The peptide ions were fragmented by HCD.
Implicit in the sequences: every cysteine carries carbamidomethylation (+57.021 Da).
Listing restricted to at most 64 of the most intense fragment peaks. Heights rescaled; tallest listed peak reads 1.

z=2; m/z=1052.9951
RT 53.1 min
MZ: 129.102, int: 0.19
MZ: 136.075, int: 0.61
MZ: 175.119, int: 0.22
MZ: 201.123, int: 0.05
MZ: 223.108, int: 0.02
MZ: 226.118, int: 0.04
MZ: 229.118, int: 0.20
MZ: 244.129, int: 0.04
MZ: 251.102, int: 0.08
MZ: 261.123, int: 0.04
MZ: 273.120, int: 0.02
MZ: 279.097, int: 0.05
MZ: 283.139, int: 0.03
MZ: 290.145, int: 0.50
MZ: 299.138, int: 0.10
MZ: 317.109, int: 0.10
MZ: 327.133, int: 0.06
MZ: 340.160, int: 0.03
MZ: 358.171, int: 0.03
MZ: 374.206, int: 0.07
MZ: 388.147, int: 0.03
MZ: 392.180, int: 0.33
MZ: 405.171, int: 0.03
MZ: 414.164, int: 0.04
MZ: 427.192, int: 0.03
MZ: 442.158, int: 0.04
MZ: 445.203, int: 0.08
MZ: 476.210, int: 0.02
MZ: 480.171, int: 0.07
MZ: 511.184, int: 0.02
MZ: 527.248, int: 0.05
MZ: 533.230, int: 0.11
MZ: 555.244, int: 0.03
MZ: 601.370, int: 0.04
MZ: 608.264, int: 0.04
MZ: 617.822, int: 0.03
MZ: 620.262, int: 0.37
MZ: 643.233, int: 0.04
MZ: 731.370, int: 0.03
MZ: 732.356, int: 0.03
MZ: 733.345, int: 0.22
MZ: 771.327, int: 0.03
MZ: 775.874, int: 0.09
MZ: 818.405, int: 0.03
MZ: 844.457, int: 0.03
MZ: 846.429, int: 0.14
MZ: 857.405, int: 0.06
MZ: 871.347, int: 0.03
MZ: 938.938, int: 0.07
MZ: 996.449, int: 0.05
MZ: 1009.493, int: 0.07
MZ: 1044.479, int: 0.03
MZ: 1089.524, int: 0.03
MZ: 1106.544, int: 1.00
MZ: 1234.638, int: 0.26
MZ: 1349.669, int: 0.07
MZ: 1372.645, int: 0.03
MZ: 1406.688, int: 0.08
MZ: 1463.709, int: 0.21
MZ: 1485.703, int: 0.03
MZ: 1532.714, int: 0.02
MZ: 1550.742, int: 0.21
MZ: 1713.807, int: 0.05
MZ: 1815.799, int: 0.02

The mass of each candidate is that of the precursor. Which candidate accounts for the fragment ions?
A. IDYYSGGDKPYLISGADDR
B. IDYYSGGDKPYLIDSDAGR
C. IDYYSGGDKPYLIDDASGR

Option: A; peptide: IDYYSGGDKPYLISGADDR. b and y ions matched: 27 for A, 24 for B and 24 for C.

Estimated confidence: 99%
Peak assignments: imm. Y (136.075), y1 (175.119), a2 (201.123), YS-CO internal (223.108), b2 (229.118), DK internal (244.129), YS internal (251.102), PY internal (261.123), y2-NH3 (273.120), DY internal (279.097), y2 (290.145), YY-CO internal (299.138), SGGD internal (317.109), YY internal (327.133), GGDK internal (358.171), PYL internal (374.206), y3-NH3 (388.147), b3 (392.180), y3 (405.171), YYS internal (414.164), DYY internal (442.158), y4 (476.210), a4 (527.248), y5 (533.230), b4 (555.244), y11 2+ (617.822), y6 (620.262), y14 2+ (732.356), y7 (733.345), y15 2+ (775.874), y8 (846.429), y16 2+ (857.405), b8 (871.347), y17 2+ (938.938), y18 2+ (996.449), y9 (1009.493), prec-NH3 2+ (1044.479), y10-NH3 (1089.524), y10 (1106.544), y11 (1234.638), y12 (1349.669), b12 (1372.645), y13 (1406.688), y14 (1463.709), y15 (1550.742), y16 (1713.807)